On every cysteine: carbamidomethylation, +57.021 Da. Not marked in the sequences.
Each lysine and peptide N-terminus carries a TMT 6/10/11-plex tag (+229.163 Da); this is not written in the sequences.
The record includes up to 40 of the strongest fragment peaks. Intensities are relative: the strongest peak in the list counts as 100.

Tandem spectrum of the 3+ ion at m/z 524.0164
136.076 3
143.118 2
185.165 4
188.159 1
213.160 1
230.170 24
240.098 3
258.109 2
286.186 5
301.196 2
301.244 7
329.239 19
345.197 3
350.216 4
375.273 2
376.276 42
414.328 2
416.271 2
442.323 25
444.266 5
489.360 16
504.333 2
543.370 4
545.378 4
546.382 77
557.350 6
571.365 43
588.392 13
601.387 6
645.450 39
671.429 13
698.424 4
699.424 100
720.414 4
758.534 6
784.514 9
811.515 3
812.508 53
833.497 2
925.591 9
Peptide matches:
#1 VIEQLLVGLK, probability 0.99
Mods: only the fixed ones | Elemental formula: C68[13C]8H134N14[15N]2O18 | Calculated monoisotopic mass: 1569.0271 Da | Mass error: +0.2 ppm | Cleavages seen: 9 of 9 | Neutral mass: 1569.027 Da | Order not shown by the fragments: none
Peak identities: 376.276 = y1 +K; 489.360 = y2 +L; 546.382 = y3 +G; 645.450 = y4 +V; 758.534 = y5 +L; 329.239 = b1 +V; 442.323 = b2 +I; 571.365 = b3 +E; 699.424 = b4 +Q; 812.508 = b5 +L; 925.591 = b6 +L; 301.244 = a1; 414.328 = a2; 543.370 = a3; 671.429 = a4; 784.514 = a5; 185.165 = int LV-28; 213.160 = int LV; 240.098 = int EQ-18; 258.109 = int EQ; 230.170 = intact tag

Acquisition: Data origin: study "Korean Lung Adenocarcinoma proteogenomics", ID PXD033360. The biological source of the sample is Homo sapiens. Recorded for this sample: material: lung tissue; clinical group: never-smoker lung adenocarcinoma without EGFR or ALK alteration; extract: tryptic peptides, high-pH reversed-phase fraction, global proteome; fraction: 3. The sample was digested using trypsin. Acquisition details: instrument Q Exactive, fragmentation HCD.